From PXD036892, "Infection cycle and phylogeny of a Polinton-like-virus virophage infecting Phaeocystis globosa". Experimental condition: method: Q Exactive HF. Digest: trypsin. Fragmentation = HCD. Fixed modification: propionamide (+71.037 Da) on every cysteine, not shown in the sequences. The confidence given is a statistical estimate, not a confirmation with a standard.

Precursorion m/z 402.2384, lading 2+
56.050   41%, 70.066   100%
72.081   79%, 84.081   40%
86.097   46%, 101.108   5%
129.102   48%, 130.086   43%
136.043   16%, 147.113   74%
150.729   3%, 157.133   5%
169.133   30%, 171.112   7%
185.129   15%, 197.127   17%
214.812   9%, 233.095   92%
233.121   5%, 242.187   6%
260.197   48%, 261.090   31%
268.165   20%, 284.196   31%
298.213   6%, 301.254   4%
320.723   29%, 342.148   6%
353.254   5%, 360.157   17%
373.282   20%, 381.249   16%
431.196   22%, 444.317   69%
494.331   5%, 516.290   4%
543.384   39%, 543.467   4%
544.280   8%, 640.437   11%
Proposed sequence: M(+31.99)PVALLK
Certainty: high, 90%
Modifications: dioxidation on M1
Calculated monoisotopic mass: 802.4623 Da
Error: -0.0 ppm
Bond coverage: 6 of 6
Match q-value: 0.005
Identified fragments: 70.066 = P immonium, 233.095 = a2, 72.081 = V immonium, 147.113 = y1, 444.317 = y4, 129.102 = y1-H2O, 260.197 = y2, 86.097 = L/I immonium, 130.086 = y1-NH3, 84.081 = K-NH3 immonium, 543.384 = y5, 261.090 = b2, 284.196 = internal VAL, 169.133 = internal PV-CO, 320.723 = y6^2, 431.196 = b4, 373.282 = y3, 268.165 = internal PVA, 197.127 = internal PV, 360.157 = b3, 381.249 = internal PVAL, 136.043 = a1, 185.129 = internal AL, 640.437 = y6, 544.280 = b5, 171.112 = internal VA, 242.187 = y2-H2O, 342.148 = b3-H2O, 298.213 = internal ALL, 157.133 = internal AL-CO, 494.331 = internal PVALL, 101.108 = K immonium